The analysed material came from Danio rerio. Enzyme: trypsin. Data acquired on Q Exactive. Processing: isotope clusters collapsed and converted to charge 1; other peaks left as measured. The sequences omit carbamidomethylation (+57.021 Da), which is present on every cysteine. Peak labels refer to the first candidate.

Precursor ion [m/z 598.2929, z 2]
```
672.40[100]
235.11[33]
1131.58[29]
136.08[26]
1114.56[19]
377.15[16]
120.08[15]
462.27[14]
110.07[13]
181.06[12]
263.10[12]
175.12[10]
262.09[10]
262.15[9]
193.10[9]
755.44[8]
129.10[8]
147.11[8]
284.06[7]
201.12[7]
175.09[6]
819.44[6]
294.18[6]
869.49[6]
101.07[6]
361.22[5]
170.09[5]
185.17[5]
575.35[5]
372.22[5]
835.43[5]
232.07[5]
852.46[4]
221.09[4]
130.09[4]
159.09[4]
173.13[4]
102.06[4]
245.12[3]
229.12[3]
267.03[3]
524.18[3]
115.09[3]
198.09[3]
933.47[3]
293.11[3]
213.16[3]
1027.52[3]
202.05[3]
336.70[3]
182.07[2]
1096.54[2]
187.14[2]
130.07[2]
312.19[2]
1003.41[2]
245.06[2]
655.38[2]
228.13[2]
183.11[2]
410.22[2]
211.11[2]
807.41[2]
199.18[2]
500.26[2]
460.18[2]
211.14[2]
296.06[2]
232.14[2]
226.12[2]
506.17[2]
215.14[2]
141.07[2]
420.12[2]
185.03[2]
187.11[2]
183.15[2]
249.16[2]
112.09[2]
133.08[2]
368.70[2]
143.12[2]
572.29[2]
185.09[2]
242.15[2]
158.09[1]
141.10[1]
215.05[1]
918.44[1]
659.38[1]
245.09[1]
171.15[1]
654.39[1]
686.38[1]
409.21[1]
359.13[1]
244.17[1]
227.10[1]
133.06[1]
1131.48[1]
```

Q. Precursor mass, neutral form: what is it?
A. The neutral mass is 1194.571 Da, from (m/z − 1.00728) × 2.

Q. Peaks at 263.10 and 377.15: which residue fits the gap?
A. Difference 114.05, in line with asparagine (N) (residue mass 114.04).

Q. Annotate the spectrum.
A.
- y6, 672.40
- a2, 235.11
- b3, 377.15
- Imm-F, 120.08
- y4, 462.27
- b2, 263.10
- y1, 175.12
- int. NM[Oxidation], 262.09
- y2, 262.15
- y7-CH4SO, 755.44
- int. TV, 201.12
- y7, 819.44
- int. PLT-H2O, 294.18
- y8-CH4SO, 869.49
- y3, 361.22
- y5, 575.35
- int. TV-CO, 173.13
- y2-NH3, 245.12
- b4, 524.18
- y8, 933.47
- y6^2, 336.70
- int. LT-CO, 187.14
- int. PLT, 312.19
- int. TV-H2O, 183.11
- y7^2, 410.22
- b4-CH4SO, 460.18
- int. PL, 211.14
- b4-H2O, 506.17
- int. LT, 215.14
- int. VS, 187.11
- int. PL-CO, 183.15
- Imm-R-NH3, 112.09
- y1-NH3, 158.09
- b2-H2O, 245.09
- y6-H2O, 654.39
- b3-H2O, 359.13

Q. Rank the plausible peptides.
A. DFNM[Oxidation]PLTVSR, probability 0.99

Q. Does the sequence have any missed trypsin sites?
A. No.

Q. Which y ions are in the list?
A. y1, y2, y3, y4, y5, y6, y7 and y8.

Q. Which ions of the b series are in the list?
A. b2, b3 and b4.

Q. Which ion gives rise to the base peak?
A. At m/z 672.40: y6, corresponding to the last 6 residues (PLTVSR), charge 1+.